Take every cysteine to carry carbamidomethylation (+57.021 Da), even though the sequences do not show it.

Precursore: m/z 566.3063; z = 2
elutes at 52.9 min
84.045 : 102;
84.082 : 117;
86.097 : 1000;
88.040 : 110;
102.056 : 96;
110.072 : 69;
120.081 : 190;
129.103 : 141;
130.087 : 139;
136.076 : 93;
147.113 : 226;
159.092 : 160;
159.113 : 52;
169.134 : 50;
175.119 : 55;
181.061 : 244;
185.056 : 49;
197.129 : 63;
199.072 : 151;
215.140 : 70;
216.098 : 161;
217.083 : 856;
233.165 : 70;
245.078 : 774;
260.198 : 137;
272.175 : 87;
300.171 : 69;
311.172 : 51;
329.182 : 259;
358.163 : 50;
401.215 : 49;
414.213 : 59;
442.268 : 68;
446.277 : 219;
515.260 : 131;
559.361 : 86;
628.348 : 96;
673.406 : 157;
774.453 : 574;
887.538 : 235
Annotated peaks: 84.045 -> Imm-E-H2O | 84.082 -> Imm-K-NH3 | 86.097 -> Imm-L/I | 88.040 -> a1 | 102.056 -> Imm-E | 129.103 -> y1-H2O | 130.087 -> y1-NH3 | 147.113 -> y1 | 159.092 -> Imm-W | 197.129 -> int(IT-H2O) | 215.140 -> int(IT) | 216.098 -> int(TN) | 217.083 -> a2 | 245.078 -> b2 | 260.198 -> y2 | 272.175 -> int(LW-CO) | 300.171 -> int(LW) | 311.172 -> int(ITN-H2O) | 329.182 -> int(ITN) | 358.163 -> b3 | 414.213 -> int(NLW) | 442.268 -> int(ITNL) | 446.277 -> y3 | 515.260 -> int(TNLW) | 559.361 -> y4 | 673.406 -> y5 | 774.453 -> y6 | 887.538 -> y7
Candidate: DEITNLWLK
Confidence: high
Alternative assignments: n/a
Modifications: none | Molecular formula: C52H82N12O16 | Protein's organism: Gibberella zeae | Observed mass: 1130.598 Da | Order taken from the database: D1-E2

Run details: Sampled organism(s): Fusarium graminearum. The sample: extract: stress granule-enriched fraction. Enzyme used for proteolysis: trypsin. Tandem mass spectra were obtained on Q Exactive.